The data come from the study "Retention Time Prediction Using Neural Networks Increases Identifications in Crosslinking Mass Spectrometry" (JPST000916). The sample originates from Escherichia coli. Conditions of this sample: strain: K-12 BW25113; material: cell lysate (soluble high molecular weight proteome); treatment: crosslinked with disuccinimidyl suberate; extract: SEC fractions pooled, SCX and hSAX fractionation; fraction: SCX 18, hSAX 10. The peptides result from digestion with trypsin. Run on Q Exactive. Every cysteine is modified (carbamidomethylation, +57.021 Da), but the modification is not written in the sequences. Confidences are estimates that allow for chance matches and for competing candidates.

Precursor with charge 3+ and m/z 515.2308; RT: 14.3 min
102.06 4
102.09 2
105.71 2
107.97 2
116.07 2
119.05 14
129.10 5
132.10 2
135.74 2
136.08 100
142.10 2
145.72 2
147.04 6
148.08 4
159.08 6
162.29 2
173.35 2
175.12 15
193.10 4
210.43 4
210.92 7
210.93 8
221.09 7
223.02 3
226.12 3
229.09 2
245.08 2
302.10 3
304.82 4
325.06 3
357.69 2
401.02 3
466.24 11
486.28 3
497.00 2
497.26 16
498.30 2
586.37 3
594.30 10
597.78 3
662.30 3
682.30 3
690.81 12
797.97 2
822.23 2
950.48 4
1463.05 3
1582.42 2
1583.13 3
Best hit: YGEDENNKQYQR
Certainty: 99%
Not ruled out: none found
Mods: none
Elemental formula: C64H94N20O25
Intensity explained: 58%
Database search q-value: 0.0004
Measured neutral mass: 1542.671 Da
Order not fixed by the main ion series: D4-E5, N6-K8, Y10-Q11
Peak assignments: 175.12: y(1), 466.24: y(3), 594.30: y(4), 950.48: y(7), 597.78: y(9) 2+, 662.30: y(10) 2+, 690.81: y(11) 2+, 221.09: b(2), 682.30: y(11)-NH3 2+, 193.10: a(2), 229.09: internal-NN, 245.08: internal-ED, 302.10: internal-GED, 102.06: immonium E, 136.08: immonium Y